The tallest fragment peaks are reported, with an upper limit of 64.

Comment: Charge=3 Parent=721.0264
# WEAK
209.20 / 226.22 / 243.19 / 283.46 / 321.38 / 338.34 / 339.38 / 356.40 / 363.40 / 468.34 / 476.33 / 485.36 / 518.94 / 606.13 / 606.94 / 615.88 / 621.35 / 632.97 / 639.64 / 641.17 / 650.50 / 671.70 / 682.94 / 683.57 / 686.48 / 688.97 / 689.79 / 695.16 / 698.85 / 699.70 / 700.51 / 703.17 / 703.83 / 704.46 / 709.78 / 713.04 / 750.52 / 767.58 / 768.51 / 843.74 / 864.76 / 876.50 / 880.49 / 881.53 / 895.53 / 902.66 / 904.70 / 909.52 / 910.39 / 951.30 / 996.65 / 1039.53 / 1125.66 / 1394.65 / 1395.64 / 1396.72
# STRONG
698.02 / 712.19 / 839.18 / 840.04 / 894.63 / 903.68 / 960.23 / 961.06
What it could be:
- NKIEPGKPGDEDLYELSEK | 0.99
Modified residues: none
Error: -0.6 ppm
Explained intensity: 55%
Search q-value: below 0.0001
Measured neutral mass: 2160.057 Da
Residues the ladder does not order: N1-K2, P5-K7, G9-D10, Y14-E15, S17-K19
Explained peaks:
  363.40 y3
  476.33 y4
  768.51 y6
  881.53 y7
  996.65 y8
  1125.66 y9
  1394.65 y12
  698.02 y12^2+
  839.18 y15^2+
  903.68 y16^2+
  960.23 y17^2+
  243.19 b2
  356.40 b3
  485.36 b4
  767.58 b7
  864.76 b8
  518.94 b10^2+
  843.74 b15^2+
  894.63 y16-18^2+
  226.22 b2-17
  338.34 b3-18
  468.34 b4-17
  1395.64 y12 M+1

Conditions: Species in the dataset: Bathymodiolus thermophilus and Bathymodiolus azoricus. Recorded for this sample: material: gill tissue. The sample was digested using trypsin. Fragment masses are of low resolution, good to about 0.5 m/z.